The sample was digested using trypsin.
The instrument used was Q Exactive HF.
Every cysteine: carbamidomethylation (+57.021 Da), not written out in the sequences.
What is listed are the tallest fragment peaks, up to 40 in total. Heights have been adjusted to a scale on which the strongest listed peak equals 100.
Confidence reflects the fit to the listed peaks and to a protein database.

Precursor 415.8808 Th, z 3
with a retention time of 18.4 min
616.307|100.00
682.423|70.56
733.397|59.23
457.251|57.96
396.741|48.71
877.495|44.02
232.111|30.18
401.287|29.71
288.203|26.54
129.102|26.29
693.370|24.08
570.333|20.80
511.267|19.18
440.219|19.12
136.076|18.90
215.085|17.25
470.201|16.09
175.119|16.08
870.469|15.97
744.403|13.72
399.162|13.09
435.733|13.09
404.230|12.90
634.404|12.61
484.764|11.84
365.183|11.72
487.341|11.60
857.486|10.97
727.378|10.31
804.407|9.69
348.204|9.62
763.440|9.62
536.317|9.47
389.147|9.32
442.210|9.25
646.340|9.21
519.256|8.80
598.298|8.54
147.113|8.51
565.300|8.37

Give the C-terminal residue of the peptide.
K (lysine).

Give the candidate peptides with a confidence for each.
CVELKPDWAK
Chance of being right: 99%

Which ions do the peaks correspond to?
147.113  y1 +K
404.230  y3 +WA
519.256  y4 +D
616.307  y5 +P
744.403  y6 +K
857.486  y7 +L
389.147  b3 +CVE
727.378  b6 +LKP
129.102  y1-H2O
598.298  y5-H2O
484.764  y8-H2O++
232.111  a2
470.201  internal-PDWA

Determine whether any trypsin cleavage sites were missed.
No site was missed.

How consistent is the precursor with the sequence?
The error is -1.4 ppm relative to the theoretical m/z of 415.8814.

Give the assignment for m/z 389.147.
The ion b3 gives the peak at m/z 389.147; it corresponds to the first 3 residues (CVE), charge 1+.

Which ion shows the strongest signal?
The identity of the m/z 616.307 peak is y5: the last 5 residues (PDWAK), charge 1+.